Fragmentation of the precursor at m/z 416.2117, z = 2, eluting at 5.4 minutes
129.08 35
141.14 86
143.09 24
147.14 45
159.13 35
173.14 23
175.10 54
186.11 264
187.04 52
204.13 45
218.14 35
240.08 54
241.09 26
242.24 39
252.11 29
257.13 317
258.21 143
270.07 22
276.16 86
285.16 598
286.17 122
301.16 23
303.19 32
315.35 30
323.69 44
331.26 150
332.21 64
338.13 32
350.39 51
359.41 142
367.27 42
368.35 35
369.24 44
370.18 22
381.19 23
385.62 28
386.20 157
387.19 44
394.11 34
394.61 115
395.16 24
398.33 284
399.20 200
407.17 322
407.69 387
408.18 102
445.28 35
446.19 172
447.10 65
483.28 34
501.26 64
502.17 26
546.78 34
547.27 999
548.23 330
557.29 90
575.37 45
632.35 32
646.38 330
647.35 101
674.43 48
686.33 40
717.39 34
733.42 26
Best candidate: GGAVTDPSK - firm, 99%
Theoretical neutral mass: 830.4134 Da; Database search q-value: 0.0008; Species: Prymnesium parvum; Residues whose order the peaks leave open: P7-S8
Explained peaks: y1 147.14 | y3 331.26 | y4 446.19 | y5 547.27 | y6 646.38 | y7 717.39 | y7(2+) 359.41 | b3 186.11 | b4 285.16 | b5 386.20 | b6 501.26 | y1-H2O 129.08 | b6-H2O 483.28 | precursor-H2O(2+) 407.69 | b5 M+1 387.19 | y4 M+1 447.10 | b6 M+1 502.17 | y5 M+1 548.23 | y6 M+1 647.35

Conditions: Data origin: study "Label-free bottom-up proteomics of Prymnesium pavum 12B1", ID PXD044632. The sample analysed here came from Prymnesium parvum. Sample conditions: strain: 12B1; material: lyophilized cell pellet; extract: tryptic peptides (urea/SDS lysate). Protease for the digest: trypsin. Run on Orbitrap Fusion, fragmented with CID. Fragment masses are of low resolution, good to about 0.5 m/z.